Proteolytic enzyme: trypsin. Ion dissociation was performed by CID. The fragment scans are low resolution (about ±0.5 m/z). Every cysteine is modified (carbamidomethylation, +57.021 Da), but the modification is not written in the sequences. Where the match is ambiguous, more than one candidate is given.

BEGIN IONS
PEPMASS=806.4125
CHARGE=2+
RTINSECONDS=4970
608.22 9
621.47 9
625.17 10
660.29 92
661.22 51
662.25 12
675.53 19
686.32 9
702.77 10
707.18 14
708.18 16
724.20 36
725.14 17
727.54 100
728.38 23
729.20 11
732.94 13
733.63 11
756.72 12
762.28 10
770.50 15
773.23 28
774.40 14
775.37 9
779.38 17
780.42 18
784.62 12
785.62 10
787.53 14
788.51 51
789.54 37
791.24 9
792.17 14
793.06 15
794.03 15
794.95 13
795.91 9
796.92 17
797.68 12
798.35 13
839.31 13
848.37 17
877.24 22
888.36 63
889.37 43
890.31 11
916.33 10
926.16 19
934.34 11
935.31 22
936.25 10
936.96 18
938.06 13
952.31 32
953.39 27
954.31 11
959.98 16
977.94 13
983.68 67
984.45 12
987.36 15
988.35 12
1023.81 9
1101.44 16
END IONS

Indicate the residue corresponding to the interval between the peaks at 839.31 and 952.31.
The residue mass of leucine or isoleucine (L/I) is 113.08, which matches the gap of 113.00.

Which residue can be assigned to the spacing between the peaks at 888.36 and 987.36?
The two peaks differ by 99.00; this matches valine (V), residue mass 99.07.

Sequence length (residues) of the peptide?
Length: 13 residues.

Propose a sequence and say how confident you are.
FDFTNVDLPQFLR
Reliability: firm
Alternatives: none

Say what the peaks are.
y5 (660.29) | y7 (888.36) | y8 (987.36) | y9 (1101.44) | b5 (625.17) | b6 (724.20) | b7 (839.31) | b8 (952.31) | b5-NH3 (608.22) | b6-NH3 (707.18) | b8-H2O (934.34) | b8-NH3 (935.31) | y5 M+1 (661.22) | b6 M+1 (725.14) | y7 M+1 (889.37) | b8-NH3 M+1 (936.25) | y8 M+1 (988.35)

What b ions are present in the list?
b5, b6, b7 and b8.

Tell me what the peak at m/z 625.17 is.
The signal at m/z 625.17 is annotated b5: the first 5 residues (FDFTN), charge 1+.

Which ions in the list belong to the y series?
y5, y7, y8 and y9.